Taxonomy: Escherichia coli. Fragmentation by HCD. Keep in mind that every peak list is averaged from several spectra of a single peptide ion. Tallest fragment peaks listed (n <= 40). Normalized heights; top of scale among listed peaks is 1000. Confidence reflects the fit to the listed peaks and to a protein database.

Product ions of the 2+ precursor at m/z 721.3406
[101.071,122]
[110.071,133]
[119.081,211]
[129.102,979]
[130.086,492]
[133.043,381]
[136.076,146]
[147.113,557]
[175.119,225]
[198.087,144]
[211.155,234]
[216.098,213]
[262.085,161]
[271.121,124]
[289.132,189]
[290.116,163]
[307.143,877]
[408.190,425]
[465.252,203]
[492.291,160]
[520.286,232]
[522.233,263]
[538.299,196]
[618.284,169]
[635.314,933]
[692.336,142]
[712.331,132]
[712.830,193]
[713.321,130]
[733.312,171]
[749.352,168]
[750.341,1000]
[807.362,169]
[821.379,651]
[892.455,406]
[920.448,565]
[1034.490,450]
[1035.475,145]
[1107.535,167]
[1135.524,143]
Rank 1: RVTYN(deam)DAVNTC(cam)K
Reliability: 0.99
Runners-up: none close
Modified residues: deamidation on N5 and carbamidomethylation on C11
Formula: C59H96N18O22S
Calculated mass: 1440.6667 Da
Peak assignments: y(1)-H2O (129.102), y(1)-NH3 (130.086), imm. C(cam) (133.043), imm. Y (136.076), y(1) (147.113), int NT-H2O (198.087), int NT (216.098), int TC(cam) (262.085), y(2)-H2O (289.132), y(2)-NH3 (290.116), y(2) (307.143), y(3) (408.190), a(4) (492.291), b(4) (520.286), y(4) (522.233), b(5)-NH3 (618.284), b(5) (635.314), y(6) (692.336), precursor-H2O(2+) (712.331), precursor-NH3(2+) (712.830), precursor-NH3(2+) iso1 (713.321), b(6)-NH3 (733.312), b(6) (750.341), y(7) (807.362), b(7) (821.379), a(8) (892.455), b(8) (920.448), b(9) (1034.490)